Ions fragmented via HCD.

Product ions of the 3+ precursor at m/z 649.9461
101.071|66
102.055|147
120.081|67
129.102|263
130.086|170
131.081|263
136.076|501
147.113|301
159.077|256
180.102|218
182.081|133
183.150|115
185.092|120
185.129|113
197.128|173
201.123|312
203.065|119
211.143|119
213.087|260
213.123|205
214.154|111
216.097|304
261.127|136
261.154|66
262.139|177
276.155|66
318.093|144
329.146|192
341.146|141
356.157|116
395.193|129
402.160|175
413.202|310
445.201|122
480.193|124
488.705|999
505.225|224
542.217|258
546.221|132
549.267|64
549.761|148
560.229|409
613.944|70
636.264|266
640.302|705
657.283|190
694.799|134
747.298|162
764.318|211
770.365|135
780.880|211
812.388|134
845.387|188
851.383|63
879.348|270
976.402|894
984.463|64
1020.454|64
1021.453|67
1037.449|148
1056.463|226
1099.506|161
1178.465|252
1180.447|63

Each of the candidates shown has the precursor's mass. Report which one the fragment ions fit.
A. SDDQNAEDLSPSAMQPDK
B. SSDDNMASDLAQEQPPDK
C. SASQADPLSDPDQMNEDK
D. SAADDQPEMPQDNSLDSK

C
Counting the matched b and y ions gives 5 for A, 3 for B, 16 for C and 2 for D.

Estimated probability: 99%
Peak assignments:
101.07 → imm Q
102.06 → imm E
129.10 → y1-H2O+
130.09 → y1-NH3+
131.08 → a2+
147.11 → y1+
159.08 → b2+
183.15 → int PL-CO
185.09 → int DP-CO
201.12 → int LS
203.07 → int SD
211.14 → int PL
213.09 → int DP
216.10 → int SQ
262.14 → y2+
341.15 → int PDQ
356.16 → b4-H2O+
402.16 → int SQAD
413.20 → int DPLS
445.20 → b5+
480.19 → y8-NH3++
488.71 → y8++
505.23 → y4+
542.22 → b6-H2O+
546.22 → y9++
560.23 → b6+
636.26 → y5+
657.28 → b7+
694.80 → y12++
747.30 → y6-NH3+
764.32 → y6+
770.37 → b8+
879.35 → y7+
976.40 → y8+
1178.47 → y10+